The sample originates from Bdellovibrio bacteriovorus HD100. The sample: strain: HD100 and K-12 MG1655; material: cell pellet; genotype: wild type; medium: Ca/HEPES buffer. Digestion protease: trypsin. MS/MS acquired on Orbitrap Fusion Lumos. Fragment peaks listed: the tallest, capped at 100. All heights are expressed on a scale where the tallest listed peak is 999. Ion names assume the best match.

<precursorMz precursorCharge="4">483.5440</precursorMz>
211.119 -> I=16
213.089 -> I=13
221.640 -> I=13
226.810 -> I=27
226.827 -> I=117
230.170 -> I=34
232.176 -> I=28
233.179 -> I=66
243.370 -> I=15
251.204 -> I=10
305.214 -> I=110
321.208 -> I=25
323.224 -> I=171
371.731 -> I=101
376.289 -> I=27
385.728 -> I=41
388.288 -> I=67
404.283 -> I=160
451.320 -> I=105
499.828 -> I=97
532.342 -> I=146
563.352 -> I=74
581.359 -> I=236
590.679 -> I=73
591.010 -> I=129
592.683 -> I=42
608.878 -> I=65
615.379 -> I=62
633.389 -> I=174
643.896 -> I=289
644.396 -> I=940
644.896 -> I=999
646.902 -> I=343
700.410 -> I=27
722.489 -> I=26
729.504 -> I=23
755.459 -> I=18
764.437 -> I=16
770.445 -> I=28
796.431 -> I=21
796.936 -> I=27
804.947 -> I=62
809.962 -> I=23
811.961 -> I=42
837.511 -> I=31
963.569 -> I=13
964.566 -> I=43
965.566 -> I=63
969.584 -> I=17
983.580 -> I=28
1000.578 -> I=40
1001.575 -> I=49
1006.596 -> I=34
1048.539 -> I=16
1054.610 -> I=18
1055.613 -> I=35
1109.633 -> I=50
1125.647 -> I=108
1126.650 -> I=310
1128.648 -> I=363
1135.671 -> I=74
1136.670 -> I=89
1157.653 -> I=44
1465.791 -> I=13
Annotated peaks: 451.320: y1, 499.828: y3 2+, 581.359: y4 2+, 700.410: y6 2+, 764.437: y7 2+, 404.283: b1, 532.342: b2, 633.389: b3, 770.445: b4, 385.728: b4 2+, 1048.539: b6, 615.379: b3-H2O, 376.289: a1, 305.214: cleaved tag
Best candidate: [TMTpro]-VQTHYDK[TMTpro]K[TMTpro] (prob. 99%)
Chemical formula: C69[13C]21H146N16[15N]6O23 | Share of listed intensity explained: 19% | Cleavages seen: 7 of 7 | Protein match: Large ribosomal subunit protein uL24 (rplX, Q6MPB7) | Location: 42-49 | Species: Bdellovibrio bacteriovorus | Stretches of unproven order: none